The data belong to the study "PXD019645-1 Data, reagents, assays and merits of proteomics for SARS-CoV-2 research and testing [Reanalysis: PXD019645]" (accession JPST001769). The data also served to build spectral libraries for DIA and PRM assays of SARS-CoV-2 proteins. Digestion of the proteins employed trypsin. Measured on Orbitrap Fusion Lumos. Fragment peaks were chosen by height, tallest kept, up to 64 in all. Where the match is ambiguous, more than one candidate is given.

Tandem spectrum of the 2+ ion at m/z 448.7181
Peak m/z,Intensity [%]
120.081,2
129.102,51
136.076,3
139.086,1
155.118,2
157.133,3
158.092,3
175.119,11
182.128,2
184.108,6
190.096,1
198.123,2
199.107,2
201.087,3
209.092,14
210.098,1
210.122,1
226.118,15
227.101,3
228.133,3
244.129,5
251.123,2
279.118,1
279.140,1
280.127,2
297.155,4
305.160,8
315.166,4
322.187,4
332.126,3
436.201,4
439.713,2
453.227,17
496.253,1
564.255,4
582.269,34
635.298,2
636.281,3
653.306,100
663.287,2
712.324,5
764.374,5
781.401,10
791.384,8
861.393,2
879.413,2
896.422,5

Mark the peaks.
175.119 is y1, 322.187 is y2, 453.227 is y3, 582.269 is y4, 653.306 is y5, 781.401 is y6, 244.129 is b2, 315.166 is b3, 158.092 is y1-NH3, 305.160 is y2-NH3, 436.201 is y3-NH3, 564.255 is y4-H2O, 635.298 is y5-H2O, 636.281 is y5-NH3, 764.374 is y6-NH3, 226.118 is b2-H2O, 227.101 is b2-NH3, 297.155 is b3-H2O, 439.713 is precursor-H2O^2, 896.422 is precursor, 201.087 is int(AE), 332.126 is int(AEM), 120.081 is imm. F

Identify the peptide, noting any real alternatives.
DKAEMFR, 99%

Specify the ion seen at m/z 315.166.
m/z 315.166 corresponds to b3, i.e. the first 3 residues (DKA), charge 1+.

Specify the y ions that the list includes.
y1, y2, y3, y4, y5 and y6.

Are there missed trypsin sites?
Missed sites: 1, after K2.

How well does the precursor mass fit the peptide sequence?
The deviation from the calculated m/z of 448.7184 is -0.6 ppm.